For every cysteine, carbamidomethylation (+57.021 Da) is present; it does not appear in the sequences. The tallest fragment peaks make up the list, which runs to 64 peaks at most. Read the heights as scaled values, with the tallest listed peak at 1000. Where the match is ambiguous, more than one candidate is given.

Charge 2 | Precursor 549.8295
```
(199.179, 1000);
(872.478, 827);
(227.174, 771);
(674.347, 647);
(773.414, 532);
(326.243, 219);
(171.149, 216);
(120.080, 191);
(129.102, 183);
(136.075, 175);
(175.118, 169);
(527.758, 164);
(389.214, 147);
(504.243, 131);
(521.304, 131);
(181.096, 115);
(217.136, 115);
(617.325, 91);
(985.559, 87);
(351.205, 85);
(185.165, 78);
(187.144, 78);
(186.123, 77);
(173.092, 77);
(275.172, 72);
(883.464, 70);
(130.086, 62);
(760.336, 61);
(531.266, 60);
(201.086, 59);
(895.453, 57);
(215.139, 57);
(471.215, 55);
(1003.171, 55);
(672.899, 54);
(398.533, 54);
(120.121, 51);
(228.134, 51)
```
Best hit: IIVVGLDNAGK (secure)
Molecular formula: C49H87N13O15 | Theoretical neutral mass: 1097.6445 Da | Error: -0.0 ppm | Share of listed intensity explained: 68% | Cleavages seen: 8 of 10 | Protein match: ADP-ribosylation factor-like protein 5 (arl-5, P34212) | Residues: 20-30 | Protein's organism: Caenorhabditis elegans | Measured neutral mass: 1097.644 Da | Order taken from the database: A9-K11
Fragment assignments:
```
(199.179, 1000) <a2>;
(872.478, 827) <y9>;
(227.174, 771) <b2>;
(674.347, 647) <y7>;
(773.414, 532) <y8>;
(326.243, 219) <b3>;
(171.149, 216) <?>;
(120.080, 191) <?>;
(129.102, 183) <y1-H2O>;
(136.075, 175) <?>;
(175.118, 169) <?>;
(527.758, 164) <?>;
(389.214, 147) <y4>;
(504.243, 131) <y5>;
(521.304, 131) <?>;
(181.096, 115) <?>;
(217.136, 115) <?>;
(617.325, 91) <y6>;
(985.559, 87) <y10>;
(351.205, 85) <?>;
(185.165, 78) <?>;
(187.144, 78) <?>;
(186.123, 77) <y2-H2O>;
(173.092, 77) <?>;
(275.172, 72) <y3>;
(883.464, 70) <?>;
(130.086, 62) <y1-NH3>;
(760.336, 61) <?>;
(531.266, 60) <?>;
(201.086, 59) <?>;
(895.453, 57) <?>;
(215.139, 57) <?>;
(471.215, 55) <?>;
(1003.171, 55) <?>;
(672.899, 54) <?>;
(398.533, 54) <?>;
(120.121, 51) <?>;
(228.134, 51) <?>
```

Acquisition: Material from Caenorhabditis elegans was analysed. Recorded for this sample: material: embryos; treatment: heat stress (26 °C); extract: GFP-Trap immunoprecipitation. Protein cleavage by trypsin. MS/MS on Orbitrap Exploris 480, fragmentation by HCD.